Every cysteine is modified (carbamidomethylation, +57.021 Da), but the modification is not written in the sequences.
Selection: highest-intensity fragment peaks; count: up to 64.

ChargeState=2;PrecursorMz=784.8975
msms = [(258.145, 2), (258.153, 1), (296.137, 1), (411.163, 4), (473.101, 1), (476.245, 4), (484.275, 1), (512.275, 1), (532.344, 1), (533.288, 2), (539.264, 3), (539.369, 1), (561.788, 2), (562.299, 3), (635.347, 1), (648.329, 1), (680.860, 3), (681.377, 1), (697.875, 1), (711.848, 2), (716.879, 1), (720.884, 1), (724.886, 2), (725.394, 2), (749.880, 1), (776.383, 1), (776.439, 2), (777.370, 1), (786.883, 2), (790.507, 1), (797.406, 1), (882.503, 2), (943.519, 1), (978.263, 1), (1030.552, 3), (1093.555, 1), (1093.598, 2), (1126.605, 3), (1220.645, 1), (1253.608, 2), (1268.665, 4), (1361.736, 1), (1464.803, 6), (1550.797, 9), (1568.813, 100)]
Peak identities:
258.145: y2-H2O
296.137: b3
411.163: b4
476.245: y4
539.264: b5
680.860: y13++
711.848: b14++
776.383: prec-NH3++
943.519: y9
1030.552: y10
1093.555: b11
1568.813: prec
Ranking: {"AHSDKSGTPLVAEEK": "fairly high"}
Calculated monoisotopic mass: 1567.7842 Da
Precursor error: -2.4 ppm

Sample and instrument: The sample was sourced from Arabidopsis thaliana. Conditions of this sample: material: seedlings; time: 10 days; extract: anti-GFP immunoprecipitation. Peptides were generated by digestion with trypsin. How were the spectra acquired? On timsTOF Pro, using CID.